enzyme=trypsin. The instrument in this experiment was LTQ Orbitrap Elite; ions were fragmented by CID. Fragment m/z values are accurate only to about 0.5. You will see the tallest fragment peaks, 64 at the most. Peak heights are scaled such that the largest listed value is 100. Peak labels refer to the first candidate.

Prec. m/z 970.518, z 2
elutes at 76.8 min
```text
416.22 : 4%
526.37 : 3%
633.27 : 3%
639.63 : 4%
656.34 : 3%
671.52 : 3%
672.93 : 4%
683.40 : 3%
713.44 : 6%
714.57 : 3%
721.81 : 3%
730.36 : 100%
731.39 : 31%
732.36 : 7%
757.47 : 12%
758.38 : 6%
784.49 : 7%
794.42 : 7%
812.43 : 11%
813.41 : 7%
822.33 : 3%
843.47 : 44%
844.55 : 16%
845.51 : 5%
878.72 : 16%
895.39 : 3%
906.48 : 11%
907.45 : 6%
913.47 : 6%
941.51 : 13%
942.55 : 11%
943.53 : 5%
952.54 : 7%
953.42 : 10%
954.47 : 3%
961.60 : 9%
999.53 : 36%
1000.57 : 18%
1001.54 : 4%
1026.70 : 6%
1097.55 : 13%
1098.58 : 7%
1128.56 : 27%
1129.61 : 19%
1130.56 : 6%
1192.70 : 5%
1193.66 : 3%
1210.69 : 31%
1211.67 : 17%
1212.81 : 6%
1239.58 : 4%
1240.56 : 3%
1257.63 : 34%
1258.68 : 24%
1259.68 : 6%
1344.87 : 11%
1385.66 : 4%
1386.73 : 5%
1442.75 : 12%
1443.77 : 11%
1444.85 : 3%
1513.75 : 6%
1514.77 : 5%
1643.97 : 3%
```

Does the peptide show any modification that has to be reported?
Yep: carbamidomethylation on C14.

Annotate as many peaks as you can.
416.22 y4; 633.27 y6; 683.40 b7; 721.81 y14(2+); 730.36 y7; 731.39 y7+i; 757.47 y15(2+); 784.49 a8; 794.42 b8-H2O; 812.43 b8; 813.41 b8+i; 843.47 y8; 844.55 y8+i; 878.72 y17(2+); 913.47 a9; 941.51 b9; 942.55 y9; 943.53 y9+i; 961.60 prec-H2O(2+); 999.53 y10; 1000.57 y10+i; 1097.55 b11; 1098.58 b11+i; 1128.56 y11; 1129.61 y11+i; 1192.70 b12-H2O; 1210.69 b12; 1211.67 b12+i; 1239.58 y12-H2O; 1257.63 y12; 1258.68 y12+i; 1385.66 y13; 1386.73 y13+i; 1442.75 y14; 1443.77 y14+i; 1513.75 y15; 1514.77 y15+i

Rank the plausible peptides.
  AILEAGKEEGVLPC(cam)GLGAR - 0.99

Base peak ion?
The peak at m/z 730.36 comes from y7, that is, the last 7 residues (PCGLGAR), charge 1+.